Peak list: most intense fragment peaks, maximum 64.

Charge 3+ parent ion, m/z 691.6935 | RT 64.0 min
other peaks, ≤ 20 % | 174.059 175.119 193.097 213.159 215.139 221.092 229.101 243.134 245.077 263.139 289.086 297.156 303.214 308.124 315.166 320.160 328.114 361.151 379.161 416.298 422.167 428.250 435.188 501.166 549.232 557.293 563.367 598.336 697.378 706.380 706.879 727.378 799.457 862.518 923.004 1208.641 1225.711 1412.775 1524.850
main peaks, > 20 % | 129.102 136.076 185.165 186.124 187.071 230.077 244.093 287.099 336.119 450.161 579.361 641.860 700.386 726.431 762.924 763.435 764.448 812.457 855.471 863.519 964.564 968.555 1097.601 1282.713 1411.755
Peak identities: 303.214 -> y2, 416.298 -> y3, 579.361 -> y4, 726.431 -> y5, 855.471 -> y6, 968.555 -> y7, 1097.601 -> y8, 1282.713 -> y10, 641.860 -> y10++, 1411.755 -> y11, 706.380 -> y11++, 1524.850 -> y12, 762.924 -> y12++, 812.457 -> y13++, 230.077 -> b2, 287.099 -> b3, 450.161 -> b4, 549.232 -> b5, 129.102 -> y1-H2O, 697.378 -> y11-H2O++, 422.167 -> a4, 185.165 -> int. VL-CO, 186.124 -> int. GK, 187.071 -> int. EG, 193.097 -> int. GY-CO, 213.159 -> int. VL, 215.139 -> int. LE-CO, 221.092 -> int. GY, 243.134 -> int. LE, 263.139 -> int. YV, 297.156 -> int. EGK-H2O, 315.166 -> int. EGK, 320.160 -> int. GYV, 336.119 -> int. DGY, 428.250 -> int. LEGK, 435.188 -> int. DGYV, 136.076 -> Imm-Y, 706.879 -> y11++ 13C
Possible peptides:
#1 [Carbamyl]-ADGYVLEGKELEFYLRK [99%]
Elemental formula: C95H145N23O29
Explained intensity: 69%
Bonds covered: 13 of 16
Protein match: Small ribosomal subunit protein eS8 (RPS8, P62241)
Neutral mass: 2072.059 Da

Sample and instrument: Source organism: Homo sapiens. Experimental condition: clinical group: histologically normal; time: fetal; material: ovary; extract: basic reversed-phase peptide fractionation; method: basic reversed-phase fractionation, LTQ Orbitrap Elite; fraction: 23. Cleaved with trypsin. For these spectra the fragmentation method was HCD.